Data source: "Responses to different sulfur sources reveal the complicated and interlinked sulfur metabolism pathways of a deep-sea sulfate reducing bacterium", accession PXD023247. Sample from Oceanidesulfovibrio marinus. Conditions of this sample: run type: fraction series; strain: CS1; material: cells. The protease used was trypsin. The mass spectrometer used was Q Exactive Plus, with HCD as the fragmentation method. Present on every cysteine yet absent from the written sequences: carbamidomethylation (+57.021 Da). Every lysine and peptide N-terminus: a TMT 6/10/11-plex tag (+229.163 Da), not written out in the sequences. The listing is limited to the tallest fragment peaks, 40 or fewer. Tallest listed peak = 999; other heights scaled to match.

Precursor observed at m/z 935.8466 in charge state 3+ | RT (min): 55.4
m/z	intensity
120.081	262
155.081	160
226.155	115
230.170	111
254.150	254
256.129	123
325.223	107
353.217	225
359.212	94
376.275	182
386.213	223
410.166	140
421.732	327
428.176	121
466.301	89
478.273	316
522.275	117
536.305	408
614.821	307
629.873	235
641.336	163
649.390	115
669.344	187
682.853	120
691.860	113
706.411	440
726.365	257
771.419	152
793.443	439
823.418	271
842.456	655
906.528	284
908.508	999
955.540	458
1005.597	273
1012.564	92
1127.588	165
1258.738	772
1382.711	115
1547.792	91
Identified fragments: {"376.275": "y1", "536.305": "y2", "649.390": "y3", "706.411": "y4", "793.443": "y5", "906.528": "y6", "1005.597": "y7", "1258.738": "y10", "629.873": "y10 2+", "771.419": "b6", "842.456": "b7", "955.540": "b8", "1012.564": "b9", "1127.588": "b10", "1547.792": "b14", "1382.711": "b13-H2O", "155.081": "int(PG)", "254.150": "int(PGV)", "353.217": "int(PGVV)", "466.301": "int(PGVVL)", "120.081": "imm F", "230.170": "cleaved tag"}
Peptide: VAGENAAIGDTATFPGVVLSGICK (confidence 0.99)
Mods: only the fixed ones | Chemical formula: C118[13C]8H207N29[15N]2O38S | Theoretical neutral mass: 2804.5148 Da | Intensity explained: 59% | Bond coverage: 13 of 23 | Observed mass: 2804.518 Da | Residues the ladder does not order: V1-A6, T11-F14, P15-V17